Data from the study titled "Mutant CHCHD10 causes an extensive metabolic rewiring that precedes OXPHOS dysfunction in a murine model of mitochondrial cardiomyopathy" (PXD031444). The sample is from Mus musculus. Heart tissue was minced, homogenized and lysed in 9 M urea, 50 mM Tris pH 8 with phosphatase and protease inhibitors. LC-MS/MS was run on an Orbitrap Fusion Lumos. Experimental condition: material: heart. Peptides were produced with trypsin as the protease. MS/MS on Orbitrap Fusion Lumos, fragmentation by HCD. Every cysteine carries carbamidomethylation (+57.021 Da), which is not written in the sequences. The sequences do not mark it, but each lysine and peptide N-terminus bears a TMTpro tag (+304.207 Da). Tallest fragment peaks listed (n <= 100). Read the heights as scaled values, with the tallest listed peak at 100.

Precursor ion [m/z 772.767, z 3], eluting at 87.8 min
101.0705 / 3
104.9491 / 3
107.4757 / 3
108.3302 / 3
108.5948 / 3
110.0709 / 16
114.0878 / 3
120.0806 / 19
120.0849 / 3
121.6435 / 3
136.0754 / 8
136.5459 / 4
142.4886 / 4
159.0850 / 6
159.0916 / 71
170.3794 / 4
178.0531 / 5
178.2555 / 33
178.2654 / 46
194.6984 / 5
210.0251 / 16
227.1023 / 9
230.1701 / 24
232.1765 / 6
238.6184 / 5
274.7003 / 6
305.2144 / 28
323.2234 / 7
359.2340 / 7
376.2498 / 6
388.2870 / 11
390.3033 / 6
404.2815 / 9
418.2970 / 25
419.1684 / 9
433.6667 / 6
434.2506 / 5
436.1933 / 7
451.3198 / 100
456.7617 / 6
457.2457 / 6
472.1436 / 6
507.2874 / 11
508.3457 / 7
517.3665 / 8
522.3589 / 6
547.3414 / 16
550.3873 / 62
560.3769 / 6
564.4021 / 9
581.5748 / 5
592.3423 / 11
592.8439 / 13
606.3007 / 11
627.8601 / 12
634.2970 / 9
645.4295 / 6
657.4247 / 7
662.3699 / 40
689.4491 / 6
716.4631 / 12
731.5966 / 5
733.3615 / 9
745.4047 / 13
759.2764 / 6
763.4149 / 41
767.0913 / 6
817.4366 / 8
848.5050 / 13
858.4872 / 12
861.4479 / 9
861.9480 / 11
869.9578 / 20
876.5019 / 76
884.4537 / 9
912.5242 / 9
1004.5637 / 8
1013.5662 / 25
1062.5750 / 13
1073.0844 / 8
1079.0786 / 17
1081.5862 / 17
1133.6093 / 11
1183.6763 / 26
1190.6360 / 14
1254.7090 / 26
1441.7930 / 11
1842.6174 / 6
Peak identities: 451.3198 y1 +K; 550.3873 y2 +V; 912.5242 y5 +D[Dehydrated]QH; 456.7617 y5^2; 1013.5662 y6 +T; 507.2874 y6^2; 1183.6763 y8 +GL; 592.3423 y8^2; 1254.7090 y9 +A; 627.8601 y9^2; 418.2970 b1 +L; 547.3414 b2 +E; 662.3699 b3 +D; 763.4149 b4 +T; 876.5019 b5 +L; 1062.5750 b6 +W; 1133.6093 b7 +A; 1190.6360 b8 +G; 745.4047 b4-H2O; 858.4872 b5-H2O; 390.3033 a1; 848.5050 a5; 767.0913 parent-NH3^3; 101.0705 imm(Q); 110.0709 imm(H); 159.0916 imm(W); 305.2144 intact tag; 592.8439 y8^2+i
Assignment: LEDTLWAGLTD[Dehydrated]QHVK
Est. probability: 0.85
Close rivals: something else, probability 0.15
Formula: C93[13C]14H168N22[15N]4O30; Explained intensity: 57%; Cleavages seen: 12 of 14; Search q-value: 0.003; Observed mass: 2315.279 Da; Order not fixed by the main ion series: D11-H13